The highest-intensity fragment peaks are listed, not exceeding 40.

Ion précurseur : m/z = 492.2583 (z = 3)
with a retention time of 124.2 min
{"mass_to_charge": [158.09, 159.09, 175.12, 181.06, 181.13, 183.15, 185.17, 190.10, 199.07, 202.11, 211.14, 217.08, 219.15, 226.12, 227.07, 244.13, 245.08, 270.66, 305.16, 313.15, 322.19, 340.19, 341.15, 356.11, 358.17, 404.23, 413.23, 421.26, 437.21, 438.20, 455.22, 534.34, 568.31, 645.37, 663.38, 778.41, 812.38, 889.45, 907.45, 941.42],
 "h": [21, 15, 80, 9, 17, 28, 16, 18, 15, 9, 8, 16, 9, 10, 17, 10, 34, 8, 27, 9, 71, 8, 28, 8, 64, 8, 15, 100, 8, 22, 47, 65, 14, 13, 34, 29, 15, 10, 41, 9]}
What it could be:
1. KDNPIEDELVFR | 0.99
Modified residues: none
Chemical formula: C65H103N17O22
Monoisotopic mass: 1473.7464 Da
Matched intensity: 84%
Source protein: Tripartite motif-containing protein 3 (Trim3, Q9R1R2)
Protein's organism: Mus musculus
Precursor neutral mass: 1473.753 Da
Order not fixed by the main ion series: K1-D2
Fragment ions: y1+ (175.12), y2+ (322.19), y3+ (421.26), y4+ (534.34), y5+ (663.38), y6+ (778.41), y7+ (907.45), b2+ (244.13), b3+ (358.17), b4+ (455.22), b5+ (568.31), b7+ (812.38), b8+ (941.42), y1-NH3+ (158.09), y2-NH3+ (305.16), y3-NH3+ (404.23), y5-H2O+ (645.37), y7-H2O+ (889.45), b2-H2O+ (226.12), b3-NH3+ (341.15), b4-H2O+ (437.21), b4-NH3+ (438.20), PI-CO internal (183.15), PI internal (211.14), ED-CO internal (217.08), ED-H2O internal (227.07), ED internal (245.08)

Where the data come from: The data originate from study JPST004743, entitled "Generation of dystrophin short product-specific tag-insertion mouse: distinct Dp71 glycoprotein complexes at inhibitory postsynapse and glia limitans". Species: Mus musculus. The proteins had been digested by trypsin. Fragmentation by HCD; spectra measured on Q Exactive.